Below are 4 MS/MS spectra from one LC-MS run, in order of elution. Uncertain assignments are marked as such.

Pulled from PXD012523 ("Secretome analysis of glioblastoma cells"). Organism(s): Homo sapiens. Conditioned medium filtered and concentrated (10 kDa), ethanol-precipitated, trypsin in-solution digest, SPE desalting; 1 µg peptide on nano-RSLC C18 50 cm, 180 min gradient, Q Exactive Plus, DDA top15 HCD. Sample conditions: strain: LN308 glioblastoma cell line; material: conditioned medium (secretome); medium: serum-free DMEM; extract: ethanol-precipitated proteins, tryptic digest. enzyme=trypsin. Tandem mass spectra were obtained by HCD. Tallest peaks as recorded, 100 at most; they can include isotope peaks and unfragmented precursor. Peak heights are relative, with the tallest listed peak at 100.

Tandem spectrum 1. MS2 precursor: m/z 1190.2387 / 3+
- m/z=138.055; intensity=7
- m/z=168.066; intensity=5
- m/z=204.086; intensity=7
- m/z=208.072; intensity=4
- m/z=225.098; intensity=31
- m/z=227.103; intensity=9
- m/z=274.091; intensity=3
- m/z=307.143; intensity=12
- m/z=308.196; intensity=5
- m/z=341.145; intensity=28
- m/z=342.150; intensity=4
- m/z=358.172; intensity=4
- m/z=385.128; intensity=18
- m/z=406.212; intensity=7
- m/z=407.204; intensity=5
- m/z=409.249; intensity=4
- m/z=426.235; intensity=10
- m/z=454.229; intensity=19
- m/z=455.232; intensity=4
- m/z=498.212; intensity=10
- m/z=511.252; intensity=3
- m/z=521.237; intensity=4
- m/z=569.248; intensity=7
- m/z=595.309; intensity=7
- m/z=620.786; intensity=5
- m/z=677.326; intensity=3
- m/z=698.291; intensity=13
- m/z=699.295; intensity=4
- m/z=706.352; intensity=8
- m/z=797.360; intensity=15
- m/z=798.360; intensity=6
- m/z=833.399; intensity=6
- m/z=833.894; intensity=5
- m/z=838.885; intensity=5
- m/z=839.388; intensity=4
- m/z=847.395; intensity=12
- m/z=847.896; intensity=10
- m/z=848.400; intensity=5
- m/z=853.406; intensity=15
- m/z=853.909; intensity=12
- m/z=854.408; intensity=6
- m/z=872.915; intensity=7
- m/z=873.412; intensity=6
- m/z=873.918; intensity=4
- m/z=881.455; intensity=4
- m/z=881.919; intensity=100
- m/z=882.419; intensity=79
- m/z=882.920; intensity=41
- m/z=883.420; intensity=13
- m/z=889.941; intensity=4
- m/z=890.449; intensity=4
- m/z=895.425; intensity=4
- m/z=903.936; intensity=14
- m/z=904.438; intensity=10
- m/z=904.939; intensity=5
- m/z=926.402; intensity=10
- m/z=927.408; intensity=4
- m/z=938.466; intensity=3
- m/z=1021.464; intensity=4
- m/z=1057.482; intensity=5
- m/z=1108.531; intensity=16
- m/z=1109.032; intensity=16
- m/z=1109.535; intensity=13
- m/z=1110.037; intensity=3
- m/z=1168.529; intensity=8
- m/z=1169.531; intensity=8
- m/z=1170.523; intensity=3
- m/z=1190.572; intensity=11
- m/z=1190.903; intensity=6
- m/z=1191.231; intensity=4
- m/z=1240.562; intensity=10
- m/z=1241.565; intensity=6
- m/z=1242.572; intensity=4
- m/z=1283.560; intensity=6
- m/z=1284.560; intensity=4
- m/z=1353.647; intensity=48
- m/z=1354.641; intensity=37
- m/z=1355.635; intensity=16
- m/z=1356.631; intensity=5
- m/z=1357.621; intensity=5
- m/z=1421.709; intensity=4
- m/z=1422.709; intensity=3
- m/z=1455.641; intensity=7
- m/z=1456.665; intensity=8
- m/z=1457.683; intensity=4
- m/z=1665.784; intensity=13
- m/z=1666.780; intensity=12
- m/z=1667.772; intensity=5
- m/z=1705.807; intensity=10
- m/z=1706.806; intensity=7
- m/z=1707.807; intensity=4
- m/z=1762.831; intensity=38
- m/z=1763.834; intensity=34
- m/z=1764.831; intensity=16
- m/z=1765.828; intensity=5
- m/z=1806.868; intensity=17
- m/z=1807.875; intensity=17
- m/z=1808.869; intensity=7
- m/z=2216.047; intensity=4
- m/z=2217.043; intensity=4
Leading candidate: SHC(+57.02)IAEVEKDAIPENLPPLTADFAEDK(+57.02)DVC(+57.02)K (tentative, 45%); alternatively SHC(+57.02)IAEVEKDAIPENLPPLTADFAE(+57.02)DKDVC(+57.02)K (speculative, 15%); alternatively SHC(+57.02)IAEVEKDAIPENLPPLTADFAED(+57.02)KDVC(+57.02)K (speculative, 10%)
Same sequence; the site is what is uncertain.
Fragment ions (first sequence): 225.10 [b2], 227.10 [internal PE], 307.14 [y2], 308.20 [internal LPP], 341.15 [internal PEN], 342.15 [internal PEN iso1], 385.13 [b3], 406.21 [y3], 454.23 [internal IPEN], 455.23 [internal IPEN iso1], 498.21 [b4], 521.24 [y4], 569.25 [b5], 595.31 [internal PPLTAD], 620.79 [b11(2+)], 677.33 [b12(2+)], 698.29 [b6], 699.30 [b6 iso1], 706.35 [y5], 797.36 [b7], 798.36 [b7 iso1], 833.40 [y14(2+)], 833.89 [y14(2+) iso1], 838.89 [b15-NH3(2+)], 839.39 [b15-NH3(2+) iso1], 847.40 [b15(2+)], 847.90 [b15(2+) iso1], 848.40 [b15(2+) iso2], 872.92 [y15-H2O(2+)], 873.41 [y15-H2O(2+) iso1], 873.92 [y15-H2O(2+) iso2], 881.92 [y15(2+)], 882.42 [y15(2+) iso1], 882.92 [y15(2+) iso2], 883.42 [y15(2+) iso3], 895.43 [b16-NH3(2+)], 903.94 [b16(2+)], 904.44 [b16(2+) iso1], 904.94 [b16(2+) iso2], 926.40 [b8], 927.41 [b8 iso1], 938.47 [y16(2+)], 1021.46 [y8], 1108.53 [y19(2+)], 1109.03 [y19(2+) iso1], 1109.54 [y19(2+) iso2], 1110.04 [y19(2+) iso3], 1168.53 [y9], 1169.53 [y9 iso1], 1240.56 [b11], 1241.57 [b11 iso1], 1242.57 [b11 iso2], 1283.56 [y10], 1284.56 [y10 iso1], 1353.65 [b12], 1354.64 [b12 iso1], 1355.64 [b12 iso2], 1356.63 [b12 iso3], 1455.64 [y12], 1665.78 [y14], 1666.78 [y14 iso1], 1667.77 [y14 iso2], 1762.83 [y15], 1763.83 [y15 iso1], 1764.83 [y15 iso2], 1765.83 [y15 iso3], 1806.87 [b16], 1807.88 [b16 iso1], 1808.87 [b16 iso2], 2216.05 [y19], 2217.04 [y19 iso1]

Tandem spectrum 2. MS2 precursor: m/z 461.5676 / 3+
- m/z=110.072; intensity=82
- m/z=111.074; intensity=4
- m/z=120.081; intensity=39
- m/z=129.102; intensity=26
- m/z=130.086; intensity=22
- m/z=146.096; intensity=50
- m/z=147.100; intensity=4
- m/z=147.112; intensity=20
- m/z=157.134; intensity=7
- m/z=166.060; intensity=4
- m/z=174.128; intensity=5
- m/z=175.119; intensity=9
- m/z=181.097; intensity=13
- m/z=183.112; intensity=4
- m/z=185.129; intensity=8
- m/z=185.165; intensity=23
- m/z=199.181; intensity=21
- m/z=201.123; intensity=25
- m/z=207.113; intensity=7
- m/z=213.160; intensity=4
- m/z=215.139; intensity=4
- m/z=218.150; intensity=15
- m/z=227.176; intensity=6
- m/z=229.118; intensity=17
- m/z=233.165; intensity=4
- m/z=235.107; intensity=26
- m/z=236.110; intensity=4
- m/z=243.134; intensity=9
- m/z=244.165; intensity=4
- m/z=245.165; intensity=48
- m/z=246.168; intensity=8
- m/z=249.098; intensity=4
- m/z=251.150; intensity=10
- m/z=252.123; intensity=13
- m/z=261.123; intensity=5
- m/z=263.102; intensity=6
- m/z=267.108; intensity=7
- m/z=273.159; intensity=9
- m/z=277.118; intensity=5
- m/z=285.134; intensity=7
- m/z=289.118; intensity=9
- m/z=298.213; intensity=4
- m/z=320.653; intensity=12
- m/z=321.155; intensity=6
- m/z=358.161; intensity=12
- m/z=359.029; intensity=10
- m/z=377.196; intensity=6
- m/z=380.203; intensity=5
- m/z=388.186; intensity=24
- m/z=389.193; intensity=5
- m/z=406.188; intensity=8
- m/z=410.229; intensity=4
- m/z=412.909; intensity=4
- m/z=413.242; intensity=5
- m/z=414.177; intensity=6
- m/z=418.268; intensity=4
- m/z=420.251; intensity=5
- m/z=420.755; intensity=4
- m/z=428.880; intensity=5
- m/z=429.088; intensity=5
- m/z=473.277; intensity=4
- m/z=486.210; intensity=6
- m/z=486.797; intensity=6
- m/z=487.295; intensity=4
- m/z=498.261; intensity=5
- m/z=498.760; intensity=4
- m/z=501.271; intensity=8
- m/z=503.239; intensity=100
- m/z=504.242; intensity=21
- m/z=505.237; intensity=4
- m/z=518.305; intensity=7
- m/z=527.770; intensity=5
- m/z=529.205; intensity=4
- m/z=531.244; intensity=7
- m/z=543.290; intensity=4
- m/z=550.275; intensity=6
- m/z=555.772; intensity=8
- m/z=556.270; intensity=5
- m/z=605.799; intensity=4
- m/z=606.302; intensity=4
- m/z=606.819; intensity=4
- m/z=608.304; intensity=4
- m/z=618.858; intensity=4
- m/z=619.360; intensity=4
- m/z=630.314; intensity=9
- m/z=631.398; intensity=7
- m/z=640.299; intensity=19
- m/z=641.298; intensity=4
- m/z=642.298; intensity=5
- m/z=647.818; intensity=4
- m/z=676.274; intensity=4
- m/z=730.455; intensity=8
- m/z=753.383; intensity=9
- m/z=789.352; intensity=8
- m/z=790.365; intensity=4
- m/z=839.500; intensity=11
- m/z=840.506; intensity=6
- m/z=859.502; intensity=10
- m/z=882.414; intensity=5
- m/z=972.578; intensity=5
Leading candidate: (+26.02)-VFDLELHPAC(+57.02)R (good, 85%)
Calculated mass: 1381.6813 Da
Fragment ions: 110.07 [H immonium], 111.07 [H immonium iso1], 120.08 [F immonium], 175.12 [y1], 201.12 [internal DL-CO], 215.14 [internal LE-CO], 229.12 [internal DL], 235.11 [internal FD-CO], 236.11 [internal FD-CO iso1], 243.13 [internal LE], 245.17 [a2], 246.17 [a2 iso1], 251.15 [internal LH], 252.12 [y4(2+)], 263.10 [internal FD], 273.16 [b2], 320.65 [y5(2+)], 321.16 [y5(2+) iso1], 358.16 [internal DLE], 377.20 [y6(2+)], 388.19 [b3], 389.19 [b3 iso1], 406.19 [y3], 473.28 [a4], 486.21 [y4-NH3], 498.26 [y8(2+)], 498.76 [y8(2+) iso1], 501.27 [b4], 503.24 [y4], 504.24 [y4 iso1], 555.77 [y9(2+)], 556.27 [y9(2+) iso1], 630.31 [b5], 640.30 [y5], 641.30 [y5 iso1], 753.38 [y6]

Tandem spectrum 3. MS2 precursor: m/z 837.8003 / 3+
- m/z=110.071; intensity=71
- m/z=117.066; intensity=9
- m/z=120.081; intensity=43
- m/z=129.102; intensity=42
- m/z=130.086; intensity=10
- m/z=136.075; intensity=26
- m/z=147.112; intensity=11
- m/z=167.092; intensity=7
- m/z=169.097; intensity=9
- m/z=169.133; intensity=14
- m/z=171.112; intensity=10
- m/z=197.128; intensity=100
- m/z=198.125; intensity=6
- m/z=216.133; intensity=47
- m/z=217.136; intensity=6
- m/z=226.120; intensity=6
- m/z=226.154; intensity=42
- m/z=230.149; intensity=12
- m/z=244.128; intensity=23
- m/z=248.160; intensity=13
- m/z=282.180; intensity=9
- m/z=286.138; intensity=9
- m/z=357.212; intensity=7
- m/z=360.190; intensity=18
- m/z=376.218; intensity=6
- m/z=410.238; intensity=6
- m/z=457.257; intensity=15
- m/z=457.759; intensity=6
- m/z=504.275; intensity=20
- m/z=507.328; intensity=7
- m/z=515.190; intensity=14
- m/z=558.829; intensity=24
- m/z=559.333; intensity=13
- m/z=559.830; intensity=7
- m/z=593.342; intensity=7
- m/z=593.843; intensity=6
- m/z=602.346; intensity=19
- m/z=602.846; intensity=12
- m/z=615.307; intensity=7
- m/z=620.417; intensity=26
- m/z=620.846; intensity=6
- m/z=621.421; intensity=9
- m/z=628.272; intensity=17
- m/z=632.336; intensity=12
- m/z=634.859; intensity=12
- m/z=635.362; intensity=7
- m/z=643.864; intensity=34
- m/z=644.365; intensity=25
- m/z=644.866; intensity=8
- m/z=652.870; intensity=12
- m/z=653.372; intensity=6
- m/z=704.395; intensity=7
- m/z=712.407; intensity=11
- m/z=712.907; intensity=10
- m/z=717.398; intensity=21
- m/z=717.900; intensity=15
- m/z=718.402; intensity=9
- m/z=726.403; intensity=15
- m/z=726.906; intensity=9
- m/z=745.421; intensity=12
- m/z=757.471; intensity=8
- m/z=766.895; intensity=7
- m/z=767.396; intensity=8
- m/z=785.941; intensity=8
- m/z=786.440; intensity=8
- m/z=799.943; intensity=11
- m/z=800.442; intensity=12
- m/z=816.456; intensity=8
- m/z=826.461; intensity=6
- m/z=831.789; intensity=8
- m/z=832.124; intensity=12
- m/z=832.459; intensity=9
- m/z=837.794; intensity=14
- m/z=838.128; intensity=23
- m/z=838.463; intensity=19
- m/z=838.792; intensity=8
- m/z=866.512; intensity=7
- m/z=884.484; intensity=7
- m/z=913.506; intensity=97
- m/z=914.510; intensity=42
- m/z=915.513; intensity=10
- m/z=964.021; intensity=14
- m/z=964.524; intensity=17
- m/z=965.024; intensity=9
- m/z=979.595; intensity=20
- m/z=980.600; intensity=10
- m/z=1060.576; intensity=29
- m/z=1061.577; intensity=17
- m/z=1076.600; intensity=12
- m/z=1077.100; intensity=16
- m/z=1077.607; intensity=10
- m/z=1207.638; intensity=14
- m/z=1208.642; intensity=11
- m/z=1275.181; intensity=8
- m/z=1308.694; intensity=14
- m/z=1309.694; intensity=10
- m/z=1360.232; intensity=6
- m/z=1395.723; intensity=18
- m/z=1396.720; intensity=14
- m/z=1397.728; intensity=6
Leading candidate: (+26.02)-IGYPKPALLHSTFFPALQGAQTK (fair, 70%)
Fragment ions: 110.07 [H immonium], 120.08 [F immonium], 129.10 [y1-H2O], 130.09 [y1-NH3], 136.08 [Y immonium], 147.11 [y1], 169.10 [internal PA], 169.13 [a2], 197.13 [b2], 226.15 [internal PK], 230.15 [y2-H2O], 244.13 [y5-NH3(2+)], 248.16 [y2], 282.18 [internal PAL], 360.19 [b3], 376.22 [y3], 410.24 [internal PALQ], 457.26 [y9(2+)], 457.76 [y9(2+) iso1], 504.28 [y5], 507.33 [internal PKPAL], 558.83 [b10(2+)], 559.33 [b10(2+) iso1], 559.83 [b10(2+) iso2], 593.34 [b11-H2O(2+)], 593.84 [b11-H2O(2+) iso1], 602.35 [b11(2+)], 602.85 [b11(2+) iso1], 615.31 [y6-NH3], 632.34 [y6], 643.86 [b12-H2O(2+)], 644.37 [b12-H2O(2+) iso1], 644.87 [b12-H2O(2+) iso2], 652.87 [b12(2+)], 653.37 [b12(2+) iso1], 717.40 [b13-H2O(2+)], 717.90 [b13-H2O(2+) iso1], 718.40 [b13-H2O(2+) iso2], 726.40 [b13(2+)], 726.91 [b13(2+) iso1], 745.42 [y7], 766.90 [y14(2+)], 767.40 [y14(2+) iso1], 799.94 [b14(2+)], 800.44 [b14(2+) iso1], 816.46 [y8], 831.79 [precursor-H2O(3+)], 832.12 [precursor-H2O(3+) iso1], 832.46 [precursor-H2O(3+) iso2], 837.79 [precursor(3+)], 838.13 [precursor(3+) iso1], 838.46 [precursor(3+) iso2], 838.79 [precursor(3+) iso3], 866.51 [b8], 913.51 [y9], 914.51 [y9 iso1], 915.51 [y9 iso2], 964.02 [y18(2+)], 964.52 [y18(2+) iso1], 965.02 [y18(2+) iso2], 979.60 [b9], 980.60 [b9 iso1], 1060.58 [y10], 1061.58 [y10 iso1], 1076.60 [y20(2+)], 1077.10 [y20(2+) iso1], 1077.61 [y20(2+) iso2], 1207.64 [y11], 1208.64 [y11 iso1], 1308.69 [y12], 1309.69 [y12 iso1], 1395.72 [y13], 1396.72 [y13 iso1], 1397.73 [y13 iso2]

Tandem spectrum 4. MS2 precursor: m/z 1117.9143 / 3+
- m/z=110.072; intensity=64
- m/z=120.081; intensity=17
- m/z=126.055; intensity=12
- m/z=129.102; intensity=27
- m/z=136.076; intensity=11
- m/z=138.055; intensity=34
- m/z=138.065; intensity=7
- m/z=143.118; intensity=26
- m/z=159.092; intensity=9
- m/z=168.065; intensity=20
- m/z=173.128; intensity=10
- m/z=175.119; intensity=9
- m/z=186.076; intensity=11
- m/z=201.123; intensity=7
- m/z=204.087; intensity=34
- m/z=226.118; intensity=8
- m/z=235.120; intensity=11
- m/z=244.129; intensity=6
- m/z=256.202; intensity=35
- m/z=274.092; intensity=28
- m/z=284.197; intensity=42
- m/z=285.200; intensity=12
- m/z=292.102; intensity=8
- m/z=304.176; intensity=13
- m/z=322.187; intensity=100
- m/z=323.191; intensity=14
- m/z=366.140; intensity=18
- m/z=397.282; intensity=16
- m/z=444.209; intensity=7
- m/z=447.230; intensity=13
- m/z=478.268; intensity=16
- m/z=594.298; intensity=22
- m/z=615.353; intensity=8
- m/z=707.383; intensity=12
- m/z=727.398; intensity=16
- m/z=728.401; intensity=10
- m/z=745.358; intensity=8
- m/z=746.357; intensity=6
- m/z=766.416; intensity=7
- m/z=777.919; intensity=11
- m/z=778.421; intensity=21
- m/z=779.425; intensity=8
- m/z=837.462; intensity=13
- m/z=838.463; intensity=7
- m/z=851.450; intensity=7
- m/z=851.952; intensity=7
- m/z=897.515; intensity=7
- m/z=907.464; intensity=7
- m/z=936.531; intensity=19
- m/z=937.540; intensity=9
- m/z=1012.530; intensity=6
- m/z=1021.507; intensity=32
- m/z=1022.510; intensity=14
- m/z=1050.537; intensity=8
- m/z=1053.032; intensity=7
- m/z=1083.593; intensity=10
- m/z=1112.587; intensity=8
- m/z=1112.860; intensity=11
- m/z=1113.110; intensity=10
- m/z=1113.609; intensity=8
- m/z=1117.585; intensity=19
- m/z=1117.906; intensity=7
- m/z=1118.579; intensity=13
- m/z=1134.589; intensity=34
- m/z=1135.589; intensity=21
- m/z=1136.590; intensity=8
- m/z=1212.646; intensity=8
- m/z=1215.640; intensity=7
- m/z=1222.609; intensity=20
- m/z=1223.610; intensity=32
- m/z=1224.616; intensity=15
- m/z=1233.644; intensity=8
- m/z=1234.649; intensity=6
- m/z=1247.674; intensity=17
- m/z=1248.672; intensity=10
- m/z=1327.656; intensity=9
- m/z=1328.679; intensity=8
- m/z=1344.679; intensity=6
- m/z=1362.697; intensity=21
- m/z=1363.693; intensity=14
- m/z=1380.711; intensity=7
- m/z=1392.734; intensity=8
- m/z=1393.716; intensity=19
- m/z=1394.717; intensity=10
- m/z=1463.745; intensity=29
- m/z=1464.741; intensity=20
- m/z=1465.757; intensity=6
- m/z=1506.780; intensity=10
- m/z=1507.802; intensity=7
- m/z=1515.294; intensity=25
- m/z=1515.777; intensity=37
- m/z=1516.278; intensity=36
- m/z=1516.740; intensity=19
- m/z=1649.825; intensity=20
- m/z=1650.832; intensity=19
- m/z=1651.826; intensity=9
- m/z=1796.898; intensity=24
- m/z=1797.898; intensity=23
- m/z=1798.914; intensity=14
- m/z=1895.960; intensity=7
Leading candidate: LAHPFSLAVFEDKVFWTDIINEAIFSANR as its M+1 isotope (firm, 99%)
Formula: C158H232N38O43 | Calculated mass: 3349.7135 Da
Fragment ions: 110.07 [H immonium], 120.08 [F immonium], 159.09 [W immonium], 173.13 [internal SL-CO], 175.12 [y1], 201.12 [internal SL], 235.12 [internal HP], 244.13 [internal DK], 284.20 [internal LAV], 285.20 [internal LAV iso1], 304.18 [b3-H2O], 322.19 [b3], 323.19 [b3 iso1], 447.23 [y4], 594.30 [y5], 615.35 [internal PFSLAV], 707.38 [y6], 766.42 [b7], 777.92 [b14(2+)], 778.42 [y7], 779.43 [y7 iso1], 837.46 [b8], 838.46 [b8 iso1], 851.45 [b15(2+)], 851.95 [b15(2+) iso1], 907.46 [y8], 936.53 [b9], 937.54 [b9 iso1], 1012.53 [y17(2+)], 1021.51 [y9], 1022.51 [y9 iso1], 1083.59 [b10], 1117.59 [precursor(3+)], 1134.59 [y10], 1135.59 [y10 iso1], 1136.59 [y10 iso2], 1212.65 [b11], 1247.67 [y11], 1248.67 [y11 iso1], 1327.66 [b12], 1344.68 [y12-H2O], 1362.70 [y12], 1363.69 [y12 iso1], 1463.75 [y13], 1464.74 [y13 iso1], 1465.76 [y13 iso2], 1649.83 [y14], 1650.83 [y14 iso1], 1651.83 [y14 iso2], 1796.90 [y15], 1797.90 [y15 iso1], 1798.91 [y15 iso2], 1895.96 [y16]